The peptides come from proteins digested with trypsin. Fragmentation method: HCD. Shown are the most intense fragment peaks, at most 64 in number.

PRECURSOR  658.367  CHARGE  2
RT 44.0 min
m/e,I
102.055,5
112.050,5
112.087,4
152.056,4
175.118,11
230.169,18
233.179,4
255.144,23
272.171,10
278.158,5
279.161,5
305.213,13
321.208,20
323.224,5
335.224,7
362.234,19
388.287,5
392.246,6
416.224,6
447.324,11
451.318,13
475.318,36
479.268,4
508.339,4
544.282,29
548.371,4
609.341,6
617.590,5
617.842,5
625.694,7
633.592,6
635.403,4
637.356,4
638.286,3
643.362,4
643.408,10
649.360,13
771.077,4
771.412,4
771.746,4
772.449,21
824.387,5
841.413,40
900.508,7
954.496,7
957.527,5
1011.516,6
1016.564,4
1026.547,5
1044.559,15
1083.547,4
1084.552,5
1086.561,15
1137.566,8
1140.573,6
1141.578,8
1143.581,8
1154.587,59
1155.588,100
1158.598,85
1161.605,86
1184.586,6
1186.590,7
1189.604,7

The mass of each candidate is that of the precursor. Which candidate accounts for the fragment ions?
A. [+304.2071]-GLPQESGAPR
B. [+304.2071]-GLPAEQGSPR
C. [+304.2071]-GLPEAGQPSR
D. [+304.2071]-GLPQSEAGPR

Select B ([+304.2071]-GLPAEQGSPR). Matched b and y ions: 7 for A, 13 for B, 8 for C and 7 for D.

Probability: 0.99
Fragment ions: 102.055 -> Imm-E, 112.087 -> Imm-R-17, 175.118 -> y1, 255.144 -> y2-17, 272.171 -> y2, 305.213 -> cleaved tag, 362.234 -> b1, 416.224 -> y4, 447.324 -> a2, 475.318 -> b2, 544.282 -> y5, 643.408 -> b4, 649.360 -> precursor-18^2, 772.449 -> b5, 824.387 -> y8-17, 841.413 -> y8, 900.508 -> b6, 954.496 -> y9, 957.527 -> b7, 1016.564 -> a8, 1026.547 -> b8-18, 1044.559 -> b8